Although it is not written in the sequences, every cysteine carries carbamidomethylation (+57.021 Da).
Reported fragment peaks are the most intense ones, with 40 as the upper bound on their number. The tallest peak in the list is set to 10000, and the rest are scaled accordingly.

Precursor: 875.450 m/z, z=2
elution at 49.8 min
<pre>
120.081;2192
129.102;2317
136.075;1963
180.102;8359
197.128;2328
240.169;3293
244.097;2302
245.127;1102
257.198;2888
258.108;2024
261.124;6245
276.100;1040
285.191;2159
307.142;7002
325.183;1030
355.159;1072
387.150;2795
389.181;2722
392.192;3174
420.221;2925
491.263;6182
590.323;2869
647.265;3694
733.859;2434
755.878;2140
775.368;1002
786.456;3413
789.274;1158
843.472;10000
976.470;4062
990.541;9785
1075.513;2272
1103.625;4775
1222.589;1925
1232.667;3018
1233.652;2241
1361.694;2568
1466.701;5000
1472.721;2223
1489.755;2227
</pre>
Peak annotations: 307.142 (y2) | 420.221 (y3) | 491.263 (y4) | 590.323 (y5) | 786.456 (y7) | 843.472 (y8) | 990.541 (y9) | 1103.625 (y10) | 1232.667 (y11) | 1361.694 (y12) | 1489.755 (y13) | 261.124 (b2) | 389.181 (b3) | 647.265 (b5) | 129.102 (y1-H2O) | 1472.721 (y13-NH3) | 197.128 (b2-CH4SO) | 325.183 (b3-CH4SO) | 258.108 (internal QE) | 276.100 (internal M[Oxidation]Q) | 387.150 (internal QEE) | 120.081 (immonium F)
Hits:
#1 LM[Oxidation]QEEIFGPVVAICK: confident, 99%
PTMs: oxidation on M2
Theoretical neutral mass: 1748.8841 Da
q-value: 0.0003
Protein match: 1-pyrroline-5-carboxylate dehydrogenase (rocA, P39634)
Taxon: Bacillus subtilis

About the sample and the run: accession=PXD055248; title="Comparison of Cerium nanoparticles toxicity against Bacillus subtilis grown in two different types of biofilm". The material is from Bacillus subtilis. Experimental condition: strain: NCIB3610. The enzyme used for digestion was trypsin. Spectra from Q Exactive.